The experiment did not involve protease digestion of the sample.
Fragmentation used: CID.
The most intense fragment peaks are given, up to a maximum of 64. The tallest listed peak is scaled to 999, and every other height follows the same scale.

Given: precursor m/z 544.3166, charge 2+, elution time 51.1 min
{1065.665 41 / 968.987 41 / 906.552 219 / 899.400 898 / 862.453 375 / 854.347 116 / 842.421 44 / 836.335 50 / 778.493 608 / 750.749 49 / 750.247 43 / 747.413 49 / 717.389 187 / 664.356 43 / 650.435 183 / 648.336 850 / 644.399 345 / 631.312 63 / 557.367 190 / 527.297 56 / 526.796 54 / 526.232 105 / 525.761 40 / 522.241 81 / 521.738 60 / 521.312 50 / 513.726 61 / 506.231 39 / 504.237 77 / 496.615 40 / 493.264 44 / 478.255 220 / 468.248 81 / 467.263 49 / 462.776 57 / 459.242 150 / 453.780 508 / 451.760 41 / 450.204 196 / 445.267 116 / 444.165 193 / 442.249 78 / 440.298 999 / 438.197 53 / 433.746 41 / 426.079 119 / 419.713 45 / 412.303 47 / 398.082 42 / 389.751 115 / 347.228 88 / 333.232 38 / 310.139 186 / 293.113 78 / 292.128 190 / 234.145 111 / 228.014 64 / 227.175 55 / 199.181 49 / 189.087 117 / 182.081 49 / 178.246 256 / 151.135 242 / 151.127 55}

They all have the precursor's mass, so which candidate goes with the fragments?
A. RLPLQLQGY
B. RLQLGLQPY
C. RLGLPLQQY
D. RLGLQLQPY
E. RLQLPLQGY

C; RLGLPLQQY.

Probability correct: 0.98
Labelled peaks:
- y1, 182.081
- y2, 310.139
- y3, 438.197
- y5, 648.336
- b4, 440.298
- b6, 650.435
- b7, 778.493
- b7++, 389.751
- b8, 906.552
- b8++, 453.780
- y2-H2O, 292.128
- y2-NH3, 293.113
- y5-NH3, 631.312
- b8-NH3++, 445.267
- a4, 412.303
- int(PLQQ), 467.263